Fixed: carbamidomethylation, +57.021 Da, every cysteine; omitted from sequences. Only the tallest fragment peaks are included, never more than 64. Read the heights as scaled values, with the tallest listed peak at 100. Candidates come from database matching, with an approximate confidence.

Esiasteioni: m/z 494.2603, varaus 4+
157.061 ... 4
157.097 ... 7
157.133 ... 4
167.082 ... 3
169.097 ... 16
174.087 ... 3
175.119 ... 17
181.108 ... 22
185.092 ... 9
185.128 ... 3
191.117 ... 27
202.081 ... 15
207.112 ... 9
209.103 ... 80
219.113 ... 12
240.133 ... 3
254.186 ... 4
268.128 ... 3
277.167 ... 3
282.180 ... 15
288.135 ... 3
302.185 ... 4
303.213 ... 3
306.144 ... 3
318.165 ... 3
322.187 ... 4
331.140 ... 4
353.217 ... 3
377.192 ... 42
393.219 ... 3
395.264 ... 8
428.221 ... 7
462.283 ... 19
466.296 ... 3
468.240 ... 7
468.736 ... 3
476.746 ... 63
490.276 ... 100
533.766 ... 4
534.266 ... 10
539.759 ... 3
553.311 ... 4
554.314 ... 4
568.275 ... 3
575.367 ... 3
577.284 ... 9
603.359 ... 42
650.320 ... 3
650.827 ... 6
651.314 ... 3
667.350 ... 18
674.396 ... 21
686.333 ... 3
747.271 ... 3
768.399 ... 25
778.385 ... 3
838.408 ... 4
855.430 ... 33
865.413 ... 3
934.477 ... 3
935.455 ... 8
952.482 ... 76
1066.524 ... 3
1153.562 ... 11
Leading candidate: HAPAILAFSNPSTNSYKR (prob. 99%)
Monoisotopic mass: 1973.0119 Da
Error: +0.1 ppm
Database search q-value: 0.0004
Observed mass: 1973.012 Da
Residues whose order the peaks leave open: H1-A2, P3-A4, S15-Y16
Annotation:
| m/z | ion |
|---|---|
| 175.119 | y1 |
| 303.213 | y2 |
| 553.311 | y4 |
| 667.350 | y5 |
| 768.399 | y6 |
| 855.430 | y7 |
| 428.221 | y7++ |
| 952.482 | y8 |
| 476.746 | y8++ |
| 318.165 | y8+++ |
| 1066.524 | y9 |
| 533.766 | y9++ |
| 1153.562 | y10 |
| 577.284 | y10++ |
| 686.333 | y12++ |
| 209.103 | b2 |
| 377.192 | b4 |
| 490.276 | b5 |
| 603.359 | b6 |
| 302.185 | b6++ |
| 674.396 | b7 |
| 650.320 | y5-NH3 |
| 838.408 | y7-NH3 |
| 934.477 | y8-H2O |
| 935.455 | y8-NH3 |
| 568.275 | y10-H2O++ |
| 181.108 | a2 |
| 462.283 | a5 |
| 575.367 | a6 |
| 157.097 | internal PS-CO |
| 157.133 | internal AI-CO |
| 167.082 | internal PS-H2O |
| 169.097 | internal AP |
| 174.087 | internal SN-CO |
| 185.092 | internal PS |
| 185.128 | internal AI |
| 191.117 | internal AF-CO |
| 202.081 | internal SN |
| 219.113 | internal AF |
| 240.133 | internal APA |
| 282.180 | internal PAI |
| 288.135 | internal AFS-H2O |
| 306.144 | internal AFS |
| 353.217 | internal APAI |
| 395.264 | internal PAIL |

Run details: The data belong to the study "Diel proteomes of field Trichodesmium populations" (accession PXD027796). Enzymatic digestion was performed using trypsin. The instrument used was Q Exactive HF.